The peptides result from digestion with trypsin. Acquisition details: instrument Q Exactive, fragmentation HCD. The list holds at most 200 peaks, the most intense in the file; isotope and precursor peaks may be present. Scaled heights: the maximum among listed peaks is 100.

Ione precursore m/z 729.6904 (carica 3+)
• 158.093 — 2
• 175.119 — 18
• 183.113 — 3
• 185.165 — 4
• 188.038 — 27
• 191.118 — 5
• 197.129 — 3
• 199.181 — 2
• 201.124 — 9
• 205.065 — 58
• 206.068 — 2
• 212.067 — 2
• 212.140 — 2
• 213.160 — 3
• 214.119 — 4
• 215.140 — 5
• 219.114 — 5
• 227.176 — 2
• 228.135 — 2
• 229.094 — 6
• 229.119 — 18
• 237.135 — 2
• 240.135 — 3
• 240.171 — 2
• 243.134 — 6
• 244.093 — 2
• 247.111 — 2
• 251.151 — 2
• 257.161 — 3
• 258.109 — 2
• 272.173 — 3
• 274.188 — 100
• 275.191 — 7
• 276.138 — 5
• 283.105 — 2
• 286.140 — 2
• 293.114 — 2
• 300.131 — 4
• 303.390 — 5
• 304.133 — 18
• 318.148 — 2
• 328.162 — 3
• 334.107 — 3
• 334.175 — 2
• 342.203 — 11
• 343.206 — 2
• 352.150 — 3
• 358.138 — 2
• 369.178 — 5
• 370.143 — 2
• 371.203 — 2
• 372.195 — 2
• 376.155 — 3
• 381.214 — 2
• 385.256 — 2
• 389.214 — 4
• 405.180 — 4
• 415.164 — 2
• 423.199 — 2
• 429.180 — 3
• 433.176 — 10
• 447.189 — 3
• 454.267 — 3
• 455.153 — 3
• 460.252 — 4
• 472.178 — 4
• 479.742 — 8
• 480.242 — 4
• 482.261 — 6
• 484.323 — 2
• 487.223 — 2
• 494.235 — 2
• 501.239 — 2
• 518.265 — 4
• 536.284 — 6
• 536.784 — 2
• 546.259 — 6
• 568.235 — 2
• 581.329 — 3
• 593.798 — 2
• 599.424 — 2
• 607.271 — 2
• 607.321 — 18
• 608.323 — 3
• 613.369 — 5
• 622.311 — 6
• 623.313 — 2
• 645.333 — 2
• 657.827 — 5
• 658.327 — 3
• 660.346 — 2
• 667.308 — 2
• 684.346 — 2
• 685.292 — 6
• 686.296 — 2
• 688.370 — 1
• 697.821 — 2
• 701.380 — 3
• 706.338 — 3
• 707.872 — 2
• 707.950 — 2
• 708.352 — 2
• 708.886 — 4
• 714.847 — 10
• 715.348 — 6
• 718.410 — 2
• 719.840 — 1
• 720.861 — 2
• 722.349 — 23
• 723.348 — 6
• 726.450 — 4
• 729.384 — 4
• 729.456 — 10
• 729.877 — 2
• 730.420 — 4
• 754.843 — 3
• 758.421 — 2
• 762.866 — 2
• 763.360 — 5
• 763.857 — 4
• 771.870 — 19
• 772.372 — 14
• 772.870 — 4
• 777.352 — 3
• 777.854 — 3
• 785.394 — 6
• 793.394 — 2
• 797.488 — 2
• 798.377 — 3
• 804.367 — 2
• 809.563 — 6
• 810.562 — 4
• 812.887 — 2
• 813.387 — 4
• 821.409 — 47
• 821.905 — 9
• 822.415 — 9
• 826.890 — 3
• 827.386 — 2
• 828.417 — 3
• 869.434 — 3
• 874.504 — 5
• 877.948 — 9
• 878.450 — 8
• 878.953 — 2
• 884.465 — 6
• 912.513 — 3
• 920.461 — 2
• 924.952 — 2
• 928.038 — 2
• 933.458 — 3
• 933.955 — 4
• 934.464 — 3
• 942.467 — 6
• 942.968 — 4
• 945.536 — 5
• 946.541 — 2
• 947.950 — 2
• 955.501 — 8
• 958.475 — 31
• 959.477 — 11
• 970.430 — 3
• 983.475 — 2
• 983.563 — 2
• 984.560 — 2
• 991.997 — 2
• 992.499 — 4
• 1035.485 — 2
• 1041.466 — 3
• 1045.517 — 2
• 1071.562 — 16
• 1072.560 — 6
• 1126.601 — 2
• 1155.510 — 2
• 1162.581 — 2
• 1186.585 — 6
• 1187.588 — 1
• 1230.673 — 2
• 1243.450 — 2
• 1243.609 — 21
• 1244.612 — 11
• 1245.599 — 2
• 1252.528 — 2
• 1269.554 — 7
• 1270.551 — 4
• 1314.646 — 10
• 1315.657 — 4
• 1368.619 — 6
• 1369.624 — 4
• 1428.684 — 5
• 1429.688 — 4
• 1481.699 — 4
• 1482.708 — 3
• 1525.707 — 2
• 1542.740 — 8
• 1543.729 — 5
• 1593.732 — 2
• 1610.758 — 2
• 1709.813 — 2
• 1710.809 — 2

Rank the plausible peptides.
1. GM[+15.9949]VELVNNAGDIHVDFADVR (near certain)

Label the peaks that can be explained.
274.188,y_2
205.065,b_2
821.409,y_7
958.475,y_8
722.349,y_6
1243.609,y_11
771.870,y_14^2+
229.119,VE internal
175.119,y_1
304.133,b_3
607.321,y_5
1071.562,y_9
772.372,y_14^2+ M+1
959.477,y_8 M+1
1244.612,y_11 M+1
342.203,VEL internal
1314.646,y_12
714.847,y_13^2+
433.176,b_4
877.948,y_16^2+
822.415,y_7 M+1
201.124,VE-CO internal
479.742,y_8^2+
878.450,y_16^2+ M+1
1542.740,y_14
275.191,y_2 M+1
1072.560,y_9 M+1
482.261,b_5-CH4SO
229.094,NN internal
1186.585,y_10
546.259,b_5
942.467,y_17^2+
243.134,EL internal
622.311,y_11^2+
723.348,y_6 M+1
715.348,y_13^2+ M+1
536.284,y_9^2+
657.827,y_12^2+
763.360,y_14-NH3^2+
1428.684,y_13
215.140,EL-CO internal
191.118,FA-CO internal
219.114,FA internal
369.178,b_4-CH4SO
276.138,a_3
1315.657,y_12 M+1
300.131,NNA internal
214.119,VN internal
518.265,a_5
992.499,y_18^2+ M+1
480.242,y_8^2+ M+1
933.955,y_17-NH3^2+
772.870,y_14^2+ M+2
1429.688,y_13 M+1
185.165,LV-CO internal
942.968,y_17^2+ M+1
389.214,y_3
813.387,y_15-NH3^2+ M+1
405.180,a_4
460.252,y_4
763.857,y_14-NH3^2+ M+1
608.323,y_5 M+1
869.434,y_16-NH3^2+
240.135,b_3-CH4SO
934.464,y_17-NH3^2+ M+1
933.458,y_17-H2O^2+
658.327,y_12^2+ M+1
581.329,b_6-CH4SO
328.162,VNN internal
706.338,y_13-NH3^2+
257.161,y_2-NH3
213.160,LV internal
376.155,M[+15.9949]VE internal
812.887,y_15-NH3^2+
991.997,y_18^2+
286.140,GDI internal
536.784,y_9^2+ M+1
251.151,IH internal
237.135,HV internal
158.093,y_1-NH3
1709.813,b_16-H2O
247.111,M[+15.9949]V internal
708.352,precursor-CH4SO^3+
1525.707,y_14-NH3
343.206,VEL internal M+1
415.164,b_4-H2O
244.093,AGD internal
645.333,b_6
593.798,y_10^2+
206.068,b_2 M+1
1710.809,b_16-H2O M+1
878.953,y_16^2+ M+2
762.866,y_14-H2O^2+
423.199,GDIH internal
358.138,NAGD internal
371.203,y_3-H2O
1187.588,y_10 M+1